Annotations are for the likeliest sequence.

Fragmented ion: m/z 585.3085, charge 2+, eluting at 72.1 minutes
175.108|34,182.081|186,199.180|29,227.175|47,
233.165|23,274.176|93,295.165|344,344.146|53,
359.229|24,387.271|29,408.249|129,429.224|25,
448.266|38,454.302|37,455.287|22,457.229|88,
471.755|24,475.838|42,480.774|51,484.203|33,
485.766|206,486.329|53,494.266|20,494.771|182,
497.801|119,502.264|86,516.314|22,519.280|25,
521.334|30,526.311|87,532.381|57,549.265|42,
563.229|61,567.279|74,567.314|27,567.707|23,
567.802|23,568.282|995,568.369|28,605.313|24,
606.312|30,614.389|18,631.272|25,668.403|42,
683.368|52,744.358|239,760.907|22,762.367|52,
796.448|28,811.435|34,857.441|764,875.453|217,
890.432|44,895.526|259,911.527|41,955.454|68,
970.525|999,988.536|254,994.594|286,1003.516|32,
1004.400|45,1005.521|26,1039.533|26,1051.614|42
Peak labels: 182.081 y_1, 295.165 y_2, 408.249 y_3, 521.334 y_4, 668.403 y_5, 911.527 y_7, 762.367 b_6, 875.453 b_7, 988.536 b_8, 494.771 b_8++, 484.203 b_4-H2O, 631.272 b_5-H2O, 744.358 b_6-H2O, 857.441 b_7-H2O, 429.224 b_7-H2O++, 970.525 b_8-H2O, 485.766 b_8-H2O++, 199.180 int. LL-CO, 227.175 int. LL
Possible peptides:
* EEDKFLLLY | 99%
Modifications: none | Chemical formula: C56H84N10O17 | Protein's organism: Homo sapiens | Precursor neutral mass: 1168.602 Da

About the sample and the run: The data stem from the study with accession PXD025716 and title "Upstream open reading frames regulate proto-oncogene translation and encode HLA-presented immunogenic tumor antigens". The sample was taken from Homo sapiens. Recorded for this sample: material: CD34-enriched hematopoietic progenitor cells from mobilized blood; clinical group: benign (no hematological malignancy); extract: HLA class I peptides (W6/32 immunoaffinity); method: nano-LC-MS/MS, Orbitrap Fusion Lumos, CID, positive. The peptides were measured without protease digestion. Fragmentation | CID.